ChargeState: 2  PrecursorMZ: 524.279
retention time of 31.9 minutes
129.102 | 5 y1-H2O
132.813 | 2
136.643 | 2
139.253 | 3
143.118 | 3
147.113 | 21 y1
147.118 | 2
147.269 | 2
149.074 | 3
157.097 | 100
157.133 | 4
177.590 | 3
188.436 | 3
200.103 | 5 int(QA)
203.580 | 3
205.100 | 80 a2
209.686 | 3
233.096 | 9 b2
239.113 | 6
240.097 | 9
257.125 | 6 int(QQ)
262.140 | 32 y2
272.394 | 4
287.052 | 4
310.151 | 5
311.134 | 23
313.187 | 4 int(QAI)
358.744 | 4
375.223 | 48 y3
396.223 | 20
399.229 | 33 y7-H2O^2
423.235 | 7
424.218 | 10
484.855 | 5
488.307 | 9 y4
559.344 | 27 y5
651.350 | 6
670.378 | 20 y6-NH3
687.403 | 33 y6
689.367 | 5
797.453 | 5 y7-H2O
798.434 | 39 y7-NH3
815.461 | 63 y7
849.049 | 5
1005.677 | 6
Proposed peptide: TMQQAILDK
Probability correct: 0.99
Also possible: none in contention
Mods: none | Source protein: Pyruvate-flavodoxin oxidoreductase (THSYN_04340, A0A2K8U3Z8) | Species: Candidatus Thiodictyon | Observed mass: 1046.543 Da

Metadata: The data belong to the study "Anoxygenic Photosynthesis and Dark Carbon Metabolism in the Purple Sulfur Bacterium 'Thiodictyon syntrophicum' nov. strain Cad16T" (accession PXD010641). This one is from Candidatus Thiodictyon syntrophicum str. Cad16. Purple sulfur bacterium str. Cad16T cultures were incubated in dialysis bags in the Lake Cadagno chemocline for three months. Samples were taken during day (light) and night (dark) to compare the proteome by label-free quantitative proteomics. Conditions of this sample: strain: Cad16T; genome: GCA_002813775.1; material: cells from in situ dialysis bag culture; medium: autotrophic Pfennig's medium II; setting: Lake Cadagno chemocline, in situ. Protein cleavage by trypsin. These are HCD spectra acquired on Q Exactive.